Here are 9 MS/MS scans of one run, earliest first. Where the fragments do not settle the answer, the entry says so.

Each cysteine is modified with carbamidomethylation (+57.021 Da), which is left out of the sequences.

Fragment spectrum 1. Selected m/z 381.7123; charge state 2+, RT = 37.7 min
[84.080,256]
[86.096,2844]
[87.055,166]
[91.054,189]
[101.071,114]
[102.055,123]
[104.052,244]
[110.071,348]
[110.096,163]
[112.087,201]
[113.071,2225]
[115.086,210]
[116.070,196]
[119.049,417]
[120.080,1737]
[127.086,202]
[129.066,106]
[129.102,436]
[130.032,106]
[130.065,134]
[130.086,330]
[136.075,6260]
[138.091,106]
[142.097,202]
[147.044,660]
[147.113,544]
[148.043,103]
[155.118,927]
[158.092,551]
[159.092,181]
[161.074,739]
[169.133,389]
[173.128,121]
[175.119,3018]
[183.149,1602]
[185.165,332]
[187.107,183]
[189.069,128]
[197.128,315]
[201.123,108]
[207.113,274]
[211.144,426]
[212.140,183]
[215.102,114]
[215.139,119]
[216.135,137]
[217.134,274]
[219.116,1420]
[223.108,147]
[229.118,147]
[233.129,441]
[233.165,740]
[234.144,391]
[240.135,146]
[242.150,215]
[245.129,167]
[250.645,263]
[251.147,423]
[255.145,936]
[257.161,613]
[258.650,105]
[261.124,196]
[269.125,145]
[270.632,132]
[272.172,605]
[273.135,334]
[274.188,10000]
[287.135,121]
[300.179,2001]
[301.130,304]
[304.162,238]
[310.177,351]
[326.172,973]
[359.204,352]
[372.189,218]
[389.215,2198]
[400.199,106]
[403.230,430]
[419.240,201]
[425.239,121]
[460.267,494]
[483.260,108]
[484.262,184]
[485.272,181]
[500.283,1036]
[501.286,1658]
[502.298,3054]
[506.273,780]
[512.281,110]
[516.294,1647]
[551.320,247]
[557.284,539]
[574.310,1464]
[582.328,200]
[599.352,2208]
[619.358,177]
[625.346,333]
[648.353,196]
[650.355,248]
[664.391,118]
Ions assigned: no assignments
Possible sequences: unassigned

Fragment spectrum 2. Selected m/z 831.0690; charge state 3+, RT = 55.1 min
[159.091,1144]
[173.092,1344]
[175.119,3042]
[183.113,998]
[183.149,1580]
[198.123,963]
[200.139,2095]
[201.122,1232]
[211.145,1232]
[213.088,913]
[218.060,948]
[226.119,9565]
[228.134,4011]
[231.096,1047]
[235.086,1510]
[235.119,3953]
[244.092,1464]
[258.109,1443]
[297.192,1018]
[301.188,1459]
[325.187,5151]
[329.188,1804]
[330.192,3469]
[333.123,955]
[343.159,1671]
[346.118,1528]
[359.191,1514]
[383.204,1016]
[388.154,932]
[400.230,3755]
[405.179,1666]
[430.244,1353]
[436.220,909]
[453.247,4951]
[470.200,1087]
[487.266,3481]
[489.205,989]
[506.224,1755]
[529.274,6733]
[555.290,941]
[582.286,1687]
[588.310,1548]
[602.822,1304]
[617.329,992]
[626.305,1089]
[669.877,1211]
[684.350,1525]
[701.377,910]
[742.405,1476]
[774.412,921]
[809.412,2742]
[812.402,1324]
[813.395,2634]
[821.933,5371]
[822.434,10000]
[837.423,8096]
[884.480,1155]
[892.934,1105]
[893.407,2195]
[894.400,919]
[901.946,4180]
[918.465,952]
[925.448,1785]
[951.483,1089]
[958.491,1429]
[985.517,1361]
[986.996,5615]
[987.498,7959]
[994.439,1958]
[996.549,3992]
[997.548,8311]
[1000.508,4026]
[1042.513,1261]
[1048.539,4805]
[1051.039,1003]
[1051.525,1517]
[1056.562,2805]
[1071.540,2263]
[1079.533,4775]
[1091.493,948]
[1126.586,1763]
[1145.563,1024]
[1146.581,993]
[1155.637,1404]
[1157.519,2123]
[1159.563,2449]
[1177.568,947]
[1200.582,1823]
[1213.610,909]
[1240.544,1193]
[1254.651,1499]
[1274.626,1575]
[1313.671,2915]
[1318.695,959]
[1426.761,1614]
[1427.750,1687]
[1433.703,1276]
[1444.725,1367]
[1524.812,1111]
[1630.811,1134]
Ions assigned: {"y1": 175.119, "y3": 400.230, "y4": 529.274, "y8": 951.483, "y9": 1048.539, "y10^2": 602.822, "y14^2": 837.423, "y15^2": 901.946, "y16^2": 958.491, "y17^2": 986.996, "y18^2": 1051.039, "y19^2": 1079.533, "y20^2": 1159.563, "b2": 173.092, "b3": 333.123, "b11": 1157.519, "y3-NH3": 383.204, "y15-H2O^2": 892.934, "y18-NH3^2": 1042.513, "int(CGQ)": 346.118, "int(EGPW)": 470.200, "immonium W": 159.091, "y17^2+i": 987.498}
Possible sequences:
1. TACGQGLEGPWERPPPLDEPQR selected as M+1: 0.99

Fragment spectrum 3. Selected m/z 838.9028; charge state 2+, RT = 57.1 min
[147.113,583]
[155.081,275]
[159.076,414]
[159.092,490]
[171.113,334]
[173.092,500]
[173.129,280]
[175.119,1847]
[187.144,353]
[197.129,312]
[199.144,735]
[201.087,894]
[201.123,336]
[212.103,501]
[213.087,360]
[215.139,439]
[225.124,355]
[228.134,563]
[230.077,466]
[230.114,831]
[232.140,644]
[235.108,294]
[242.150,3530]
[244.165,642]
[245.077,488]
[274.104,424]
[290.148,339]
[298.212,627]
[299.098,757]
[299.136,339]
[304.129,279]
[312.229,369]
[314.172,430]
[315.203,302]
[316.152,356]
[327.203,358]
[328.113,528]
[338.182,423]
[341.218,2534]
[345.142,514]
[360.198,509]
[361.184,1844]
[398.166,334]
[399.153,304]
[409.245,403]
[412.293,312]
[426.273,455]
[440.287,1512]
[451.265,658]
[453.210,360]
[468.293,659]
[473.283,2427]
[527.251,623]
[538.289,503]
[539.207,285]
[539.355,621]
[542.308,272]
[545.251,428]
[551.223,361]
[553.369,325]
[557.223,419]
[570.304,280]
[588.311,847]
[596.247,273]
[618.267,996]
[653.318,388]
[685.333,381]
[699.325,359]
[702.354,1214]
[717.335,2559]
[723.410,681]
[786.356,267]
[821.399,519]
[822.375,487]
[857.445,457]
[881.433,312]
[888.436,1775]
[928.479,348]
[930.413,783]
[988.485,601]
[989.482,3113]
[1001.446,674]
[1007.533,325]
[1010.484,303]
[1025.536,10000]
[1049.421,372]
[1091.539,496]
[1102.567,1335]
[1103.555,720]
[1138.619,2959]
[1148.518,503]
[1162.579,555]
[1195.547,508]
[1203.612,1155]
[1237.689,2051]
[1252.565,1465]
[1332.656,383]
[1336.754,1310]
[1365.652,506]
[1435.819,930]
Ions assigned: {"y1": 175.119, "y2": 232.140, "y3": 360.198, "y4": 473.283, "y5": 588.311, "y6": 702.354, "y7": 888.436, "y8": 989.482, "y9": 1102.567, "y10": 1203.612, "y11": 1332.656, "b2": 159.076, "b3": 230.114, "b4": 345.142, "y6-NH3": 685.333, "b3-H2O": 212.103, "b6-H2O": 557.223, "int(SAD)": 274.104, "immonium W": 159.092}
Possible sequences:
1. ASADETLTWNN(deam)LQGR: 0.95

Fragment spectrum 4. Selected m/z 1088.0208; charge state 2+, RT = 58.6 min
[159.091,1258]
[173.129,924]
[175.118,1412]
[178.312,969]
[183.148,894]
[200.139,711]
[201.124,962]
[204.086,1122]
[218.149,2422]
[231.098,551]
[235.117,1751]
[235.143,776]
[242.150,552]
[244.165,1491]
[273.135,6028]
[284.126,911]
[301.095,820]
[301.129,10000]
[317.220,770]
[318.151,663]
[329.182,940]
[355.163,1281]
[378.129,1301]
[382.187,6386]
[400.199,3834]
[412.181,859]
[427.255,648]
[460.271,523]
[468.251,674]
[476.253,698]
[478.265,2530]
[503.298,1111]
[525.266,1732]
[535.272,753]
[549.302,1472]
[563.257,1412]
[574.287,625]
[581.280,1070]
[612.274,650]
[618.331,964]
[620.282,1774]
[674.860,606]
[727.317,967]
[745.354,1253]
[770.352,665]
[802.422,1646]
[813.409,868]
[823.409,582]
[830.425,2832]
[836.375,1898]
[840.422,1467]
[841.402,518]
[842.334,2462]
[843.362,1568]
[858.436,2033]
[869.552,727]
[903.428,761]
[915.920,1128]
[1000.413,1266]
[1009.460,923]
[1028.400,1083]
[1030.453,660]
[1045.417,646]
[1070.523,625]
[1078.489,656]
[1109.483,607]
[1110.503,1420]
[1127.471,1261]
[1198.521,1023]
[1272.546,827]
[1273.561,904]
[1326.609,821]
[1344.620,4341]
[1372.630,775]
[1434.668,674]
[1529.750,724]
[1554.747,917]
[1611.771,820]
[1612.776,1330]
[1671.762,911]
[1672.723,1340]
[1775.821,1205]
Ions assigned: {"y2": 218.149, "y3": 317.220, "y4": 503.298, "y5": 618.331, "y8": 1009.460, "y9": 1110.503, "y11": 1344.620, "y13": 1554.747, "y14": 1611.771, "b2": 301.129, "b3": 400.199, "b4": 563.257, "b5": 620.282, "b7": 830.425, "b14": 1671.762, "b14^2": 836.375, "y2-H2O": 200.139, "y2-NH3": 201.124, "y11-H2O": 1326.609, "b3-H2O": 382.187, "b10-H2O^2": 574.287, "a2": 273.135, "a7": 802.422, "int(PH)": 235.117, "int(PHTFE)": 612.274, "immonium W": 159.091, "y14+i": 1612.776}
Possible sequences:
1. HYVYGPIPHTFEDDWVAK selected as M+1: 0.99

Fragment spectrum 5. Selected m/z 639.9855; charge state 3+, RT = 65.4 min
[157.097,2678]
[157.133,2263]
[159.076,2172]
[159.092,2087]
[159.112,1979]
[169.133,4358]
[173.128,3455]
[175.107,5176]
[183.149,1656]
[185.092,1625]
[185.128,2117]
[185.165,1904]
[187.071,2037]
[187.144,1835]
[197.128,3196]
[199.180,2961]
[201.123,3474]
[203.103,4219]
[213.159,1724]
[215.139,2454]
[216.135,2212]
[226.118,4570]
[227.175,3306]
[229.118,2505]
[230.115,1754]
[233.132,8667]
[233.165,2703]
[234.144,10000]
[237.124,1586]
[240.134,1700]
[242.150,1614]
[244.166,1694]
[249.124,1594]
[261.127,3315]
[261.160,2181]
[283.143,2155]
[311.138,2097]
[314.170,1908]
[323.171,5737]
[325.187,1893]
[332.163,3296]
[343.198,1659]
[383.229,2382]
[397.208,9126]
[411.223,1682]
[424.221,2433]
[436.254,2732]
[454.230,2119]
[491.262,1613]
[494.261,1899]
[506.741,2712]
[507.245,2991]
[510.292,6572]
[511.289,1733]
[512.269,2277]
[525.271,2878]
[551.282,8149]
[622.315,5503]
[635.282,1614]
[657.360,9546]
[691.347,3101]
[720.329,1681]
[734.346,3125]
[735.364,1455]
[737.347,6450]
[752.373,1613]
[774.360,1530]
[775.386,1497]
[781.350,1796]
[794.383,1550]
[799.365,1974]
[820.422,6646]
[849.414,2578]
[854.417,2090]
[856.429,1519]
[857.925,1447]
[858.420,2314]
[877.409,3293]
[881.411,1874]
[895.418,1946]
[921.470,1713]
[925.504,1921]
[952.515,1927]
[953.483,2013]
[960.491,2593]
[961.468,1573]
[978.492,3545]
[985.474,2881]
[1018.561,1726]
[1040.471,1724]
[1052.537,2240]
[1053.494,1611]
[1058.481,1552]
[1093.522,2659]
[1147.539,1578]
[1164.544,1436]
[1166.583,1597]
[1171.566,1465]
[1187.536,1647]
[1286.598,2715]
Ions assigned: {"y2": 234.144, "y4": 491.262, "y7": 856.429, "y8": 985.474, "y10": 1171.566, "y11": 1286.598, "b2": 261.127, "b3": 332.163, "y2-H2O": 216.135, "y11-NH3^2": 635.282, "b2-CH4SO": 197.128, "a2": 233.132, "immonium W": 159.092}
Possible sequences:
1. M(ox)IALSVDSVEDHLAWSK selected as M+1: 0.65

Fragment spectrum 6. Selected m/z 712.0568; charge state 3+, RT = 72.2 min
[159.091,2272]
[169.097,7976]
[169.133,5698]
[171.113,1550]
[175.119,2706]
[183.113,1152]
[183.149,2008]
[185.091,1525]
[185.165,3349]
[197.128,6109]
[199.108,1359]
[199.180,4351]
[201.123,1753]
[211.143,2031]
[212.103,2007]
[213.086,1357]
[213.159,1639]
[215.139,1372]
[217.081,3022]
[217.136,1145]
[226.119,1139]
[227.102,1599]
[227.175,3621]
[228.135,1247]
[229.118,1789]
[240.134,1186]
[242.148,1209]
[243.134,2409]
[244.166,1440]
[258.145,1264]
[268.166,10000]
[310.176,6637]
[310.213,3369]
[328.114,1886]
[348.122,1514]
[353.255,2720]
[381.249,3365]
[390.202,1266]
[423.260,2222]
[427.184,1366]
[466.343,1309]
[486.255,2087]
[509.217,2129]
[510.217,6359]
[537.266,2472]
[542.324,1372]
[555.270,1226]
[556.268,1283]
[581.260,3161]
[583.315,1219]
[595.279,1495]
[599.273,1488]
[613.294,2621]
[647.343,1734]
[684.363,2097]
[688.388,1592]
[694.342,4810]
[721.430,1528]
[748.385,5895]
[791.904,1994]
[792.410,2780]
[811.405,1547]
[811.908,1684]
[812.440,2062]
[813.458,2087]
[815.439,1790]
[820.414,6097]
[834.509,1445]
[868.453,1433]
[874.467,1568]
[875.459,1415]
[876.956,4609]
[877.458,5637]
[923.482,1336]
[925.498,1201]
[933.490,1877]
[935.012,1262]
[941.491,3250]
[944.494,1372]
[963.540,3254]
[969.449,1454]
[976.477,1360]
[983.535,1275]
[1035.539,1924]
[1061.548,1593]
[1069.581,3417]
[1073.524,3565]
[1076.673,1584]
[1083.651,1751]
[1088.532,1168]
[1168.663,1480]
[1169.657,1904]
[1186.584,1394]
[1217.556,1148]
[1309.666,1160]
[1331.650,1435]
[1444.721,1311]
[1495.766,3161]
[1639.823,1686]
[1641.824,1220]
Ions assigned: {"y2": 310.176, "y3": 423.260, "y7": 941.491, "y8": 1069.581, "y9": 1168.663, "y12": 1495.766, "y12^2": 748.385, "y13^2": 791.904, "y14": 1639.823, "y14^2": 820.414, "y15^2": 876.956, "y16^2": 933.490, "b2": 169.097, "b3": 268.166, "b4": 381.249, "y7-H2O": 923.482, "y14-H2O^2": 811.405, "y14-NH3^2": 811.908, "a4": 353.255, "int(LGS-H2O)": 240.134, "int(LGS)": 258.145, "int(PVI)": 310.213, "int(PDD)": 328.114, "int(EFL)": 390.202, "int(PDDV)": 427.184, "y13^2+i": 792.410, "y15^2+i": 877.458, "y9+i": 1169.657}
Possible sequences:
1. APVILGSPDDVKEFLEIYK selected as M+1: 0.99

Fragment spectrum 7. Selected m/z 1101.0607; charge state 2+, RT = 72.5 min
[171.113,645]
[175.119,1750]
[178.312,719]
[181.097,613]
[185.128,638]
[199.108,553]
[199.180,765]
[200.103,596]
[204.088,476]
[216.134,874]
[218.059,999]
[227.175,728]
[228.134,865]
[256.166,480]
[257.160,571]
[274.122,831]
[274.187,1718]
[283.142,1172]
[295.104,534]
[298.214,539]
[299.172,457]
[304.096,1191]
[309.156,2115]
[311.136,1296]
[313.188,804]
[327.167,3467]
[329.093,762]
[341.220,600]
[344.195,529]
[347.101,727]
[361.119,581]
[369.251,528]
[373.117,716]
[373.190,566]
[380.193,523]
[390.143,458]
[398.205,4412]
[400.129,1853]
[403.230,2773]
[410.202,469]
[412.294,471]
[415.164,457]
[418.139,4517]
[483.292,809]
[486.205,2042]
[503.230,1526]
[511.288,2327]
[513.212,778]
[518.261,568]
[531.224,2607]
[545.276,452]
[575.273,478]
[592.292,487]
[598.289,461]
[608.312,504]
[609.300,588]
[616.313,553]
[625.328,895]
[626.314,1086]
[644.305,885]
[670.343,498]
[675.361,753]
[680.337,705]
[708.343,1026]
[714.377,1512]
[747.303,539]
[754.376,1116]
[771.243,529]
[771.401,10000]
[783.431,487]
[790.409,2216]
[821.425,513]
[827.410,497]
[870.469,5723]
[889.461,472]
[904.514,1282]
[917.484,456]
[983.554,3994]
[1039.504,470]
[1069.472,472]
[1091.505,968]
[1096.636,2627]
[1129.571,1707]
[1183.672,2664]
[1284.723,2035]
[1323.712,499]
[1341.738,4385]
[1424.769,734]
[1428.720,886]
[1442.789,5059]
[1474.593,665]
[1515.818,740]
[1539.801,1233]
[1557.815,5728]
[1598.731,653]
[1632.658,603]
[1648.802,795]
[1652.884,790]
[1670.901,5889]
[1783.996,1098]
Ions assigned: {"y1": 175.119, "y2": 274.187, "y3": 403.230, "y4": 518.261, "y6": 714.377, "y7": 771.401, "y8": 870.469, "y9": 983.554, "y10": 1096.636, "y11": 1183.672, "y12": 1284.723, "y13": 1341.738, "y14": 1442.789, "y15": 1557.815, "y16": 1670.901, "y17": 1783.996, "b2": 218.059, "b3": 347.101, "b4": 418.139, "b5": 531.224, "b6": 644.305, "y2-NH3": 257.160, "y7-NH3": 754.376, "y14-H2O": 1424.769, "y15-H2O": 1539.801, "y16-H2O": 1652.884, "b3-H2O": 329.093, "b4-H2O": 400.129, "b5-H2O": 513.212, "a4": 390.143, "a5": 503.230, "a6": 616.313, "int(AI)": 185.128, "int(IL-CO)": 199.180, "int(IL)": 227.175, "int(AIL)": 298.214, "int(CEA)": 361.119}
Possible sequences:
1. GCEAILDTGTSLIVGPVDEVR: 0.99

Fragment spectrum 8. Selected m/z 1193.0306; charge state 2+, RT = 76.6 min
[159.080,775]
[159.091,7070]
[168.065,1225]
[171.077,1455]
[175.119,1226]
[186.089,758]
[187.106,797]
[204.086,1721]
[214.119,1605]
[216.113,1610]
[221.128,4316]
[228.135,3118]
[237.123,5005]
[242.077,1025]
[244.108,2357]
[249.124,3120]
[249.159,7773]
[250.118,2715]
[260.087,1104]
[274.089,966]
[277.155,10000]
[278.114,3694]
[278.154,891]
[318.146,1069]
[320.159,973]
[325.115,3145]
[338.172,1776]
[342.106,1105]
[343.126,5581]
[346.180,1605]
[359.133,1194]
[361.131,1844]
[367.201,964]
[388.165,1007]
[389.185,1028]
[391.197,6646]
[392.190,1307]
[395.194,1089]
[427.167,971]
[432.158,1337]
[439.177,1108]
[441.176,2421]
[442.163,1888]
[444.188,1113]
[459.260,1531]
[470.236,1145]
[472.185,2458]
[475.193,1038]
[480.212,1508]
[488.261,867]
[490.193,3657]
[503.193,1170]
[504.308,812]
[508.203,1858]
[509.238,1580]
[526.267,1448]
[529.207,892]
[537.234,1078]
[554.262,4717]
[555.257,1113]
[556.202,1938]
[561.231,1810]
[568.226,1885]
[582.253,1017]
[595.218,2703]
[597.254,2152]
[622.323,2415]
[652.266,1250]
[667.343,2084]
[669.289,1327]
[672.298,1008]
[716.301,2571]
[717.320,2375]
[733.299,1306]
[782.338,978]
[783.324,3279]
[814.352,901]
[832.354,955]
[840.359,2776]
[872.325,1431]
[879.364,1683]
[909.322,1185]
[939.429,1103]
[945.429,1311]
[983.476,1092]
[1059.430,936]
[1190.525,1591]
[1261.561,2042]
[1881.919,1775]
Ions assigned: {"y2": 237.123, "y3": 338.172, "y6": 597.254, "y7": 783.324, "y8": 840.359, "y9": 939.429, "b2": 277.155, "b5": 667.343, "b7": 945.429, "b9": 1190.525, "b10": 1261.561, "y3-H2O": 320.159, "b8-NH3": 1059.430, "a2": 249.159, "int(N(deam)GS-H2O)": 242.077, "int(N(deam)GS)": 260.087, "int(GWN(deam))": 359.133, "int(MNAA)": 388.165, "int(YIN)": 391.197, "int(DMNA)": 432.158, "int(NYY)": 441.176, "int(YYD)": 442.163, "int(YINY)": 554.262, "int(NYYD)": 556.202, "immonium W": 159.091}
Possible sequences:
1. IYINYYDMNAANVGWN(deam)GSTFA: 0.95

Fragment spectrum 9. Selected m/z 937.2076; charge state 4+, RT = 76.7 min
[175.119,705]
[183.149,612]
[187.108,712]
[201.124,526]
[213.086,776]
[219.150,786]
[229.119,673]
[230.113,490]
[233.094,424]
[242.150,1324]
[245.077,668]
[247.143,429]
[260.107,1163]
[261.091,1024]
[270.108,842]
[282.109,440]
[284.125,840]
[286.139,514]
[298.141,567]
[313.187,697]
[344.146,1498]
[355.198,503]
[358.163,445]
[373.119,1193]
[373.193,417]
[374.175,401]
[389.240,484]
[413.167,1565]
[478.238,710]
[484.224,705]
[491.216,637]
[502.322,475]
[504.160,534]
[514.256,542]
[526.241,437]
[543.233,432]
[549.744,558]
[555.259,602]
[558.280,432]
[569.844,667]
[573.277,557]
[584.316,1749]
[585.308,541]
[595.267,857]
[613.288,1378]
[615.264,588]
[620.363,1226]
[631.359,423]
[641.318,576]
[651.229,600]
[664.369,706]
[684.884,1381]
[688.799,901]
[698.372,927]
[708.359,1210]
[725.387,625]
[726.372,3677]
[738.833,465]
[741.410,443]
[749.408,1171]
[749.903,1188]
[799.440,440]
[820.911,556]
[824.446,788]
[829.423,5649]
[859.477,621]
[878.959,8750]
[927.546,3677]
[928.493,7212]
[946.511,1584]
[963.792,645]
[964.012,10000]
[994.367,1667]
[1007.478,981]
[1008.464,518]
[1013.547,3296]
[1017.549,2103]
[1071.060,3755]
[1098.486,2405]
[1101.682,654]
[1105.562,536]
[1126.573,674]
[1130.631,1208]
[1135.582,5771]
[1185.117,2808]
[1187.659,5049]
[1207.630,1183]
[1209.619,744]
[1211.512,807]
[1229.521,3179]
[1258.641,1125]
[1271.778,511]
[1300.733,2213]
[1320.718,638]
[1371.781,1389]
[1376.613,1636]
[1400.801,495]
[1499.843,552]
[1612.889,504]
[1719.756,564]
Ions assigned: {"y1": 175.119, "y6": 584.316, "y11^2": 569.844, "y12^2": 620.363, "y13^2": 684.884, "y14^2": 749.408, "y15^2": 829.423, "y16^2": 878.959, "y17^2": 928.493, "y18^2": 964.012, "y19^2": 1013.547, "y20^2": 1071.060, "y21^2": 1135.582, "y22^2": 1185.117, "y23^2": 1258.641, "b6": 613.288, "b7": 726.372, "b10": 1098.486, "b11": 1229.521, "b12": 1376.613, "b15": 1719.756, "y8-NH3": 824.446, "y15-NH3^2": 820.911, "y21-H2O^2": 1126.573, "b6-H2O": 595.267, "b7-H2O": 708.359, "b11-H2O": 1211.512, "a2": 183.149, "a7": 698.372, "int(SL)": 201.124, "int(PD)": 213.086, "int(FV-CO)": 219.150, "int(VE)": 229.119, "int(DE)": 245.077, "int(FV)": 247.143, "int(VC)": 260.107, "int(PAD)": 284.125, "int(DVA)": 286.139, "int(VED)": 344.146, "int(PDC)": 373.119, "int(PADE)": 413.167, "int(FVED)": 491.216, "int(PDCM)": 504.160, "int(PDCMF)": 651.229, "y14^2+i": 749.903}
Possible sequences:
1. LPADESLPDCMFVEDVAVVCEETALITRPGAPSR selected as M+1: 0.98

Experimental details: The sample under study is from Zalophus californianus. Proteolytic enzyme: trypsin. Mass spectrometer: Orbitrap Fusion Lumos.